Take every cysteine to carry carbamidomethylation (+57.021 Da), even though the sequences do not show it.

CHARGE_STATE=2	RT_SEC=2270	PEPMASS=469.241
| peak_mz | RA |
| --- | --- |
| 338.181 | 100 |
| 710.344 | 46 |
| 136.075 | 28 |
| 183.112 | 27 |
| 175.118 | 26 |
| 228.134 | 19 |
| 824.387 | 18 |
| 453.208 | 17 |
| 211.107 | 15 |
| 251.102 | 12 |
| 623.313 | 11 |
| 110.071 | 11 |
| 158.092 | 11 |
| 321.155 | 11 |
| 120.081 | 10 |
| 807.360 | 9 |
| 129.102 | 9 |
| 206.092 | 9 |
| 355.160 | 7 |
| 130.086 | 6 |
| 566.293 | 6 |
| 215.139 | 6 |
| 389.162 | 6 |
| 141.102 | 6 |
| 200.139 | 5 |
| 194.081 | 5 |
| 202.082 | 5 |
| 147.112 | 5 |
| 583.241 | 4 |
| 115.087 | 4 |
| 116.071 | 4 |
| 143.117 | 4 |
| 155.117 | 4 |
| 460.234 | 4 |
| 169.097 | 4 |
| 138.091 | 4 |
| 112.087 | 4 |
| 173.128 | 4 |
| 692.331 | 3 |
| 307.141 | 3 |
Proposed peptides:
#1 LNSGIDYR, 99%
PTMs: none; Formula: C40H64N12O14; Matched intensity: 70%; Bonds covered: 7 of 7; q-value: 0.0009; From protein: U6 snRNA-associated Sm-like protein LSm6 (bma-lsm-6, A0A0I9NA30); Location: 30-37; Organism: Brugia malayi; Precursor neutral mass: 936.467 Da; Order taken from the database: none
Peak labels: 112.09 immonium R-NH3 | 136.08 immonium Y | 158.09 y1-NH3 | 175.12 y1 | 200.14 a2 | 202.08 NS internal | 211.11 b2-NH3 | 228.13 b2 | 321.16 y2-NH3 | 338.18 y2 | 355.16 b4-NH3 | 453.21 y3 | 460.23 prec-H2O^2+ | 566.29 y4 | 623.31 y5 | 692.33 y6-H2O | 710.34 y6 | 807.36 y7-NH3 | 824.39 y7

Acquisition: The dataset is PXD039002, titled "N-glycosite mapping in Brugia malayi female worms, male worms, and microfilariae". Species of origin: Brugia malayi. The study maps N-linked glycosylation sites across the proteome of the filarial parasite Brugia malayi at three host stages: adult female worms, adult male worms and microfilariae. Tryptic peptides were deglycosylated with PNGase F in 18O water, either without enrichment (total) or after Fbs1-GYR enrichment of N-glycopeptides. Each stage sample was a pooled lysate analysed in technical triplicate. Sample conditions: material: microfilariae; time: microfilariae; treatment: PNGase F deglycosylation in 18O water; extract: total tryptic peptides (no enrichment). The peptides come from proteins digested with trypsin. Spectra were recorded on Q Exactive using HCD fragmentation.